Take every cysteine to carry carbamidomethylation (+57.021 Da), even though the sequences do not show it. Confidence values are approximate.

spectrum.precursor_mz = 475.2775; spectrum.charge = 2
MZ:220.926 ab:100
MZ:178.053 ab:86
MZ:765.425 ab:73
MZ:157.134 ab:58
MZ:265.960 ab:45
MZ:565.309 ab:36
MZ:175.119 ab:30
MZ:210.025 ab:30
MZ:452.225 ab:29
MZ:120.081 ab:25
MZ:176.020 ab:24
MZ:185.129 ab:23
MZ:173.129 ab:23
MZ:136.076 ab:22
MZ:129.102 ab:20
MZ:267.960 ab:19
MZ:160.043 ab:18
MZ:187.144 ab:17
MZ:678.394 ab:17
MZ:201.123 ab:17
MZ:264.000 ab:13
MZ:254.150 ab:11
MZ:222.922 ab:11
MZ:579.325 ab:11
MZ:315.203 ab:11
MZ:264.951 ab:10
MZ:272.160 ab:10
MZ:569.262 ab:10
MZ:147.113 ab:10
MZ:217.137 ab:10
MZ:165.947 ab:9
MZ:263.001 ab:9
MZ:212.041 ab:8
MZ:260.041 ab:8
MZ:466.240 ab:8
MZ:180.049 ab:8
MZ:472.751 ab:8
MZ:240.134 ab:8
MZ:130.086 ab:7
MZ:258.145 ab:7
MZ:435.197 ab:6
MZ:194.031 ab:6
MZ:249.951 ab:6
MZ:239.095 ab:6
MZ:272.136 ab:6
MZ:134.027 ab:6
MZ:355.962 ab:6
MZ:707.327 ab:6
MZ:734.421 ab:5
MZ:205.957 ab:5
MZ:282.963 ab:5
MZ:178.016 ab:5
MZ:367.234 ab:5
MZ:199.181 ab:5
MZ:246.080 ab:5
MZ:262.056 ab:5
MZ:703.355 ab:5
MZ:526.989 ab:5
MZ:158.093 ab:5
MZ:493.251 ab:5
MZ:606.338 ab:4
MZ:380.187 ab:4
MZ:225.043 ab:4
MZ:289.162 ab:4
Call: ALSLIYNR [near certain, 99%]
Modified residues: none; Elemental formula: C43H72N12O12; Error: +1.2 ppm; Explained intensity: 33%; Bond coverage: 6 of 7; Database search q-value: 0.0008; From protein: UDP-N-acetylglucosamine transferase subunit ALG13 (ALG13, Q9NP73); Order not shown by the fragments: A1-L2
Peak identities:
136.076	Imm-Y
157.134	a2
158.093	y1-NH3
175.119	y1
185.129	b2
254.150	b3-H2O
272.136	y2-NH3
272.160	b3
289.162	y2
367.234	b4-H2O
435.197	y3-NH3
452.225	y3
565.309	y4
678.394	y5
765.425	y6

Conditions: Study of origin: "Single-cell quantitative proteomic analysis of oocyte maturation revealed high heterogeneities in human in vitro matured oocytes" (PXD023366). The sample analysed here came from Homo sapiens. Digestion: trypsin. Setup: Q Exactive HF, HCD.